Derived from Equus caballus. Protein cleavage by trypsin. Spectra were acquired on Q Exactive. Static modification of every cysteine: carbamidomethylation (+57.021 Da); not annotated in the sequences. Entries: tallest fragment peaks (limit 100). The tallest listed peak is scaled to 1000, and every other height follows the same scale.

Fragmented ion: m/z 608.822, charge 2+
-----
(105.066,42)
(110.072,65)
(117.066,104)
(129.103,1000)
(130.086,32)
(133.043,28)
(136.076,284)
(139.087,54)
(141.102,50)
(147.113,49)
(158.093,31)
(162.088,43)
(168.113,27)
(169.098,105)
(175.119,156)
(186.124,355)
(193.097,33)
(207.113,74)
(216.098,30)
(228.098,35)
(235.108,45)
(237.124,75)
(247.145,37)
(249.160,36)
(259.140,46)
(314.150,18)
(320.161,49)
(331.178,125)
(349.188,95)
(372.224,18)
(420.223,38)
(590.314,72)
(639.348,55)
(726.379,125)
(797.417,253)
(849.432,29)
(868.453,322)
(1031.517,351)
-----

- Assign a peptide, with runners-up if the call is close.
    GKYAASSYLTR (prob. 99%)

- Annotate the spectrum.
  b2 (186.124), y9 (1031.517), y8 (868.453), immonium Y (136.076), y7 (797.417), y1 (175.119), b3-18 (331.178), y6 (726.379), b2-17 (169.098), b3 (349.188), internal-YA-28 (207.113), y5 (639.348), y2-17 (259.140), internal-YA (235.108), b4 (420.223), y1-17 (158.093), b2-18 (168.113), y3-17 (372.224)

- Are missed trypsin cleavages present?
  1 in total, after K2.

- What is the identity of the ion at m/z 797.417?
  m/z 797.417 corresponds to y7, i.e. the last 7 residues (ASSYLTR), charge 1+.

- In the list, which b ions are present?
  b2, b3 and b4.

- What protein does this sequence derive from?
  Immmunoglobulin lambda light chain variable region (IGL, A0A0A1E6N5), residues 195 to 205; number of other genes with the same peptide: 10.